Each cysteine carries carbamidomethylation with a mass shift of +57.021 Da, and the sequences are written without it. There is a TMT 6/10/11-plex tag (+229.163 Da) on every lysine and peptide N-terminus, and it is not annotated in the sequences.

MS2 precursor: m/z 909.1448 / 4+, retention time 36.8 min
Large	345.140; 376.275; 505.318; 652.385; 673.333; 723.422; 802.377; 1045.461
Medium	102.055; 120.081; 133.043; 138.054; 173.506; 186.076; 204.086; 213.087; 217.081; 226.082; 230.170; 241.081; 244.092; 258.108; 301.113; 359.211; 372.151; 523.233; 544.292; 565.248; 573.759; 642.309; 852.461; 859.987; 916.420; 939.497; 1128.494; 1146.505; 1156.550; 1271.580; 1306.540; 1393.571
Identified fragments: y1 376.275, y2 505.318, y3 652.385, y4 723.422, y5 852.461, y6 939.497, y8 1156.550, y9 1271.580, b1 359.211, b3 544.292, b4 673.333, b5 802.377, b6 916.420, b7 1045.461, b8 1146.505, b9 1306.540, b10 1393.571, b8-H2O 1128.494, SE internal 217.081, EN-H2O internal 226.082, EN internal 244.092, QE internal 258.108, GNE internal 301.113, NET internal 345.140, ENQ internal 372.151, Imm-E 102.055, Imm-F 120.081, Imm-C(cam) 133.043, whole tag 230.170
Candidate: EGQEENETCSGGNENQELQDGCSEAFEK
Certainty: confident
Chemical formula: C139[13C]8H227N39[15N]2O62S2; Mass error: -0.5 ppm; Bonds covered: 17 of 27; Observed mass: 3632.550 Da; Order taken from the database: G2-Q3, G11-Q19, G21-C22

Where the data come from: Material from Homo sapiens was analysed. Phosphoproteomic comparison of non-functioning pituitary neuroendocrine tumours grouped as non-invasive/non-recurrent, invasive and recurrent, aiming to find phosphorylation markers of recurrence after surgery. Tumour lysates were pooled per subgroup, TMT 4-plex labelled, combined, fractionated into 12 fractions and each fraction run in duplicate. Digestion: trypsin. MS/MS on LTQ Orbitrap, fragmentation by HCD.